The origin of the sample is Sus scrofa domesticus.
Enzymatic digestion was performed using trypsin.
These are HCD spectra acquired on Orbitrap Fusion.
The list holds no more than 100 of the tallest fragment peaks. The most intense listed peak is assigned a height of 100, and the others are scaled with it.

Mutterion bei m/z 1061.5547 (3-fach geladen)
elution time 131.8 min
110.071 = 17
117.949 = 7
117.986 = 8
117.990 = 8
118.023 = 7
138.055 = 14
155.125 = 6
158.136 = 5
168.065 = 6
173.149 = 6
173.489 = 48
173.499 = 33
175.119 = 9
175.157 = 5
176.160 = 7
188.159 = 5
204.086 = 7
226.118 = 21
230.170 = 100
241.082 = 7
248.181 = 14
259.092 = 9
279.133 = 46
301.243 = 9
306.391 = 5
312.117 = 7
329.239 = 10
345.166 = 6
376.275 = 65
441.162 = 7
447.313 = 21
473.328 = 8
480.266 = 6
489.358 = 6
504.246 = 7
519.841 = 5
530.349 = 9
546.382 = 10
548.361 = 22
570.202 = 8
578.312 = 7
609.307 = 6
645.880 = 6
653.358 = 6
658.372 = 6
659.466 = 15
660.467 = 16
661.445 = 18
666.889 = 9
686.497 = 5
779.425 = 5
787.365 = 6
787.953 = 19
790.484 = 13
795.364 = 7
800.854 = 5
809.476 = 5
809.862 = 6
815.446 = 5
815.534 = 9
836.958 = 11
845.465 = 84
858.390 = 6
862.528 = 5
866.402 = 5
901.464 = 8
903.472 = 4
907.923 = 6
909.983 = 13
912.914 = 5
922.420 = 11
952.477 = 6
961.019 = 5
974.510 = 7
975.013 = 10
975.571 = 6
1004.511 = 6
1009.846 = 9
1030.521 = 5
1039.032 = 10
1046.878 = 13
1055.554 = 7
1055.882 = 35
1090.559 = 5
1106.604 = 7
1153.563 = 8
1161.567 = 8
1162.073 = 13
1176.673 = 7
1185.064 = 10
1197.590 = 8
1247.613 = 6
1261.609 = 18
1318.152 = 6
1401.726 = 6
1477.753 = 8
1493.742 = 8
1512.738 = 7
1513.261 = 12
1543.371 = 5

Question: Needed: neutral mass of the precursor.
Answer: The m/z less the proton mass (1.00728), all multiplied by 3, is 3181.642 Da.

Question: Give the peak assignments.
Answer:
m/z 376.275: y1 +K(+229.16)
m/z 447.313: y2 +A
m/z 548.361: y3 +T
m/z 661.445: y4 +L
m/z 790.484: y5 +E
m/z 975.571: y7 +NA
m/z 1106.604: y8 +M
m/z 1493.742: y11 +EEE
m/z 329.239: b1 +(+229.16)-V
m/z 686.497: b2 +K(+229.16)
m/z 815.534: b3 +E
m/z 1176.673: b6 +MTE
m/z 666.889: b7^2+ +R
m/z 787.953: b9^2+ +LE
m/z 845.465: b10^2+ +D
m/z 909.983: b11^2+ +E
m/z 974.510: b12^2+ +E
m/z 1039.032: b13^2+ +E
m/z 1161.567: b15^2+ +MN
m/z 1261.609: b17^2+ +AE
m/z 1318.152: b18^2+ +L
m/z 530.349: y3-H2O
m/z 658.372: b7-NH3^2+
m/z 836.958: b10-NH3^2+
m/z 1030.521: b13-NH3^2+
m/z 301.243: a1
m/z 1055.554: prec-H2O^3+
m/z 1055.882: prec-NH3^3+
m/z 230.170: intact tag
m/z 975.013: b12^2+ iso1
m/z 1162.073: b15^2+ iso1

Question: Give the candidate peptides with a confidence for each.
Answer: (+229.16)-VK(+229.16)EMTERLEDEEEMNAELTAK(+229.16) (0.99)

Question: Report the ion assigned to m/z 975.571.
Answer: m/z 975.571: y7, the last 7 residues (NAELTAK), charge 1+.